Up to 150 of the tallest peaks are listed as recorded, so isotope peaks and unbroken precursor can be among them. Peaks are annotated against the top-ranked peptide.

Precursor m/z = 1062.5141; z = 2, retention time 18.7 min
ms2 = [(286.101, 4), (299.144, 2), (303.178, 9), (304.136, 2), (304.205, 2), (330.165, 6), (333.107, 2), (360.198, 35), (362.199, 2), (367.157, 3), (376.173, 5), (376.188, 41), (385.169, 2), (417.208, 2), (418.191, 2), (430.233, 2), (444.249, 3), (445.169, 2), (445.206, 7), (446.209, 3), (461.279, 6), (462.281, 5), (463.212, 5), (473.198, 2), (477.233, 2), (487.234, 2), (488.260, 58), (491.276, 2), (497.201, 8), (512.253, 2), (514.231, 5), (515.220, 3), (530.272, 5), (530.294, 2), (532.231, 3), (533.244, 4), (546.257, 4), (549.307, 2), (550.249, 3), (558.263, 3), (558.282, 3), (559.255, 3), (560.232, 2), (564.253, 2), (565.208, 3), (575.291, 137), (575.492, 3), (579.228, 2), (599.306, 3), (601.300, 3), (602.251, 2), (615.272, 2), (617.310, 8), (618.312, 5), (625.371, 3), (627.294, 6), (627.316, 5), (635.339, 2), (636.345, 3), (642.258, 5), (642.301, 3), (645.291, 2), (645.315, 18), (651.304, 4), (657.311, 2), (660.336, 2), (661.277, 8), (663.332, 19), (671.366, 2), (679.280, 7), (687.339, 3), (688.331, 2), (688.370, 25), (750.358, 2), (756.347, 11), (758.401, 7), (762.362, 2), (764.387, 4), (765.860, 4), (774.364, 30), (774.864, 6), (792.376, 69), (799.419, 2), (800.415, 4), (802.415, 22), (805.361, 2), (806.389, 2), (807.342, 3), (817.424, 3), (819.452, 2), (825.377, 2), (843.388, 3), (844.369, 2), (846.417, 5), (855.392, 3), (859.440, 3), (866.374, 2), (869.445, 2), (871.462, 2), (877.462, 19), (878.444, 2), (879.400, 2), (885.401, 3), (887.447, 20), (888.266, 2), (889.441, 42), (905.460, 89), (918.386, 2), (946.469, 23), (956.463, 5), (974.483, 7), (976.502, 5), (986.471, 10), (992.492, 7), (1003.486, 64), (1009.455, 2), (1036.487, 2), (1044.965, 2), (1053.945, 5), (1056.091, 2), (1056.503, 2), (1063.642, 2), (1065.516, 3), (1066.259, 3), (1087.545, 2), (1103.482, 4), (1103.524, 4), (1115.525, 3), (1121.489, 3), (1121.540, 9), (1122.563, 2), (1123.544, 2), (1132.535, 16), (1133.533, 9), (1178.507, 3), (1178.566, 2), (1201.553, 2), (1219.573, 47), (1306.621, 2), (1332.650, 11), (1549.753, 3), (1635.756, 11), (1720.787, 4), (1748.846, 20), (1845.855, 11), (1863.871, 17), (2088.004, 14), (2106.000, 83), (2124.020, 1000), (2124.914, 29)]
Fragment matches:
| m/z | ion |
|---|---|
| 303.178 | y2 +QR |
| 360.198 | y3 +G |
| 488.260 | y4 +Q |
| 575.291 | y5 +S |
| 688.370 | y6 +L |
| 802.415 | y7 +N |
| 889.441 | y8 +S |
| 946.469 | y9 +G |
| 1003.486 | y10 +G |
| 1132.535 | y11 +E |
| 1219.573 | y12 +S |
| 1332.650 | y13 +I |
| 1635.756 | y16 +SSE |
| 1748.846 | y17 +L |
| 1863.871 | y18 +D |
| 376.188 | b3 +FLD |
| 663.332 | b6 +LSS |
| 792.376 | b7 +E |
| 905.460 | b8 +I |
| 992.492 | b9 +S |
| 1121.540 | b10 +E |
| 1178.566 | b11 +G |
| 1549.753 | b15 |
| 558.263 | y5-NH3 |
| 986.471 | y10-NH3 |
| 1115.525 | y11-NH3 |
| 1201.553 | y12-H2O |
| 765.860 | y15-H2O^2 |
| 1845.855 | y18-H2O |
| 558.282 | b5-H2O |
| 645.315 | b6-H2O |
| 774.364 | b7-H2O |
| 887.447 | b8-H2O |
| 974.483 | b9-H2O |
| 1103.524 | b10-H2O |
| 635.339 | a6 |
| 764.387 | a7 |
| 877.462 | a8 |
| 2124.020 | p |
| 330.165 | int(SEI) |
| 1133.533 | y11 isotope |
Possible identities: {"FLDLSSEISEGGSNLSQGQR": 0.99}
Mass error: +0.3 ppm
Cleavages seen: 16 of 19
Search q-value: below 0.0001
Protein match: ATP-dependent bile acid permease (YBT1, P32386)
Position in protein: 1525-1544
Neutral mass: 2123.014 Da

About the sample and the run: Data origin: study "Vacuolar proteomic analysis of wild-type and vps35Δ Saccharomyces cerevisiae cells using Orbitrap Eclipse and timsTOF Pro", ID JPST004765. The biological material was derived from Saccharomyces cerevisiae. Label-free proteomics of vacuoles isolated from wild-type and vps35Δ (retromer-deficient) Saccharomyces cerevisiae BY4741 cells harvested at stationary phase. The aim is to identify retromer cargoes that accumulate on vacuoles when retromer fails and that promote vacuolar membrane curvature linked to lipid droplet degradation. Recorded for this sample: strain: BY4741; material: isolated vacuoles; genotype: wild type; time: stationary phase. The digest was prepared with trypsin.